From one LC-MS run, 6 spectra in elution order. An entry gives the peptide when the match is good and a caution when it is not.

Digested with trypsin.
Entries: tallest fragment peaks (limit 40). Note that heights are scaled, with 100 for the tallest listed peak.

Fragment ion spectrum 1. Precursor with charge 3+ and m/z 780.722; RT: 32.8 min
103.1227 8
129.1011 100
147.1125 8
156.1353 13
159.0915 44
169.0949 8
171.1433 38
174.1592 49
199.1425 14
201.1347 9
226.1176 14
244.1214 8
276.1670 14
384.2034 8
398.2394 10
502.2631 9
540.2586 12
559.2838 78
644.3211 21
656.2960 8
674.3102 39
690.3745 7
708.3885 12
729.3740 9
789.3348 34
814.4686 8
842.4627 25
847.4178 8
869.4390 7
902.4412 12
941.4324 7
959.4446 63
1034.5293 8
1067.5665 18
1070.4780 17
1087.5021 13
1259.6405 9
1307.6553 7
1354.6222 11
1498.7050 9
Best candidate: VVTDKEGIPAGWQGLDN[+0.9840]GPETR (prob. 0.99)
Marked peaks: imm W 159.0915, b2+ 199.1425, int PAG 226.1176, y2+ 276.1670, y4+ 502.2631, int PAGWQ 540.2586, y5+ 559.2838, y6-H2O+ 656.2960, y6+ 674.3102, b7+ 729.3740, y7+ 789.3348, a8+ 814.4686, b8+ 842.4627, y9-H2O+ 941.4324, y9+ 959.4446, b11+ 1067.5665, y10-NH3+ 1070.4780, y10+ 1087.5021, y14+ 1498.7050

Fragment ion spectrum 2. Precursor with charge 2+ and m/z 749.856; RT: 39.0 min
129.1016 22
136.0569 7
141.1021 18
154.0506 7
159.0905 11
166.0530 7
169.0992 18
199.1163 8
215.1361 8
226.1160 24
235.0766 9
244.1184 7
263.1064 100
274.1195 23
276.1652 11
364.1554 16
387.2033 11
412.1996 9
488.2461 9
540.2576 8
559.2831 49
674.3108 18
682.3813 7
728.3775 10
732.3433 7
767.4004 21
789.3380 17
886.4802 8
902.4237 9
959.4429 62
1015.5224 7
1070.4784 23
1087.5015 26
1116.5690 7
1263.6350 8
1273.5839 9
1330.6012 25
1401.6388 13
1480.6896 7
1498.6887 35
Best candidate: SM[+15.9949]FTEGFLGDLHK at M+1 (prob. 0.90)
Marked peaks: y1-H2O+ 129.1016, b2+ 235.0766, y6+ 682.3813, y8+ 886.4802, y9+ 1015.5224, y10+ 1116.5690, y11+ 1263.6350

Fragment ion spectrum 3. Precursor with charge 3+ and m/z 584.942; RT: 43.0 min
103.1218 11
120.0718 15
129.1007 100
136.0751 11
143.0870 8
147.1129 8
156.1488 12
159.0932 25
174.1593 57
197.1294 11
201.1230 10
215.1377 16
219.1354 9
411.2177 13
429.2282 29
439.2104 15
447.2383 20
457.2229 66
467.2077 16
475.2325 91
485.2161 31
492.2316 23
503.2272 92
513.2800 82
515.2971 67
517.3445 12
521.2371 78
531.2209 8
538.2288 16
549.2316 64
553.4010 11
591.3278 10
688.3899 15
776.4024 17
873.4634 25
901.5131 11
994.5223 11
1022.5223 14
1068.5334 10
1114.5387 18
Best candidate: EISDTM[+15.9949]WPGQAMTLR at M+1 (prob. 0.55)
Marked peaks: imm W 159.0932, a2+ 215.1377, y5+ 591.3278, y7+ 776.4024, y8+ 873.4634

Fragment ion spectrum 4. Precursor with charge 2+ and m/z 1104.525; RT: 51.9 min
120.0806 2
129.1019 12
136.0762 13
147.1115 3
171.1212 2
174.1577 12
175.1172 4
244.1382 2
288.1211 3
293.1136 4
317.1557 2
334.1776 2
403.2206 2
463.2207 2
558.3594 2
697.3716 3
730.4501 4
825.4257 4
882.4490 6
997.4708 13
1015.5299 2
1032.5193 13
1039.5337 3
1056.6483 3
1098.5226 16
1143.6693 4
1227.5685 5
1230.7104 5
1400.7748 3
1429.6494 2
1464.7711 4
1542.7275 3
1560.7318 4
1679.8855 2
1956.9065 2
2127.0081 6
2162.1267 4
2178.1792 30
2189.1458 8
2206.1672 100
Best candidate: TGEYEYSM[+15.9949]SSGGLVTALQGLK at M+1 (prob. 0.90)
Marked peaks: y1-H2O+ 129.1019, imm Y 136.0762, y1+ 147.1115, b3+ 288.1211, y5+ 558.3594, y7+ 730.4501, y11+ 1056.6483, y12+ 1143.6693, y13+ 1230.7104, y15-CH4SO+ 1400.7748, y15+ 1464.7711

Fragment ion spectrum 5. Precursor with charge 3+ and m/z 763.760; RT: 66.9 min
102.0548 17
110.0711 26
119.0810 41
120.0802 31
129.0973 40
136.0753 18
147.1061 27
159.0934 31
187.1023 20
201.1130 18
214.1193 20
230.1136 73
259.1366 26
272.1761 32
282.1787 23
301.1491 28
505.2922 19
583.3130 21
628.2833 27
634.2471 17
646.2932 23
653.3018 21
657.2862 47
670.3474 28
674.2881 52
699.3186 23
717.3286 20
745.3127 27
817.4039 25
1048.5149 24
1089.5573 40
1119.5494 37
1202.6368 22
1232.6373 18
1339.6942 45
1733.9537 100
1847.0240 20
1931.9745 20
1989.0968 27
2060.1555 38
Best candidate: TQAAALPALIHILQNSTNDGIK (prob. 0.85)
Marked peaks: imm H 110.0711, int AAA 214.1193, b2+ 230.1136, int ALP 282.1787, b3+ 301.1491, y12++ 670.3474, y7-NH3+ 717.3286, y10+ 1089.5573, y11+ 1202.6368, y12+ 1339.6942, y16+ 1733.9537, y17+ 1847.0240, y19+ 1989.0968, y20+ 2060.1555

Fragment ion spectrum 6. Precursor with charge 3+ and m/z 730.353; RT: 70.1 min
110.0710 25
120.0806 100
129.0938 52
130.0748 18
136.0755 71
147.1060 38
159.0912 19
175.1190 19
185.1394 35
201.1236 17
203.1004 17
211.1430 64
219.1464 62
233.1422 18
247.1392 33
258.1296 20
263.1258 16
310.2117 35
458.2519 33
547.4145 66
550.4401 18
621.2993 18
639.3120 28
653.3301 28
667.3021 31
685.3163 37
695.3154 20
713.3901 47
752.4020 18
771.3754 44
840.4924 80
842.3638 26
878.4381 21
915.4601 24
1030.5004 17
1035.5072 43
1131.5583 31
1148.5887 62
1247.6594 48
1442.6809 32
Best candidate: FVVGSSYQTSTDYVMDIFK at M+2 (prob. 0.90)
Marked peaks: imm F 120.0806, imm Y 136.0755, a2+ 219.1464, b2+ 247.1392, y5+ 653.3301, y6+ 752.4020, y7+ 915.4601, y8+ 1030.5004, y9+ 1131.5583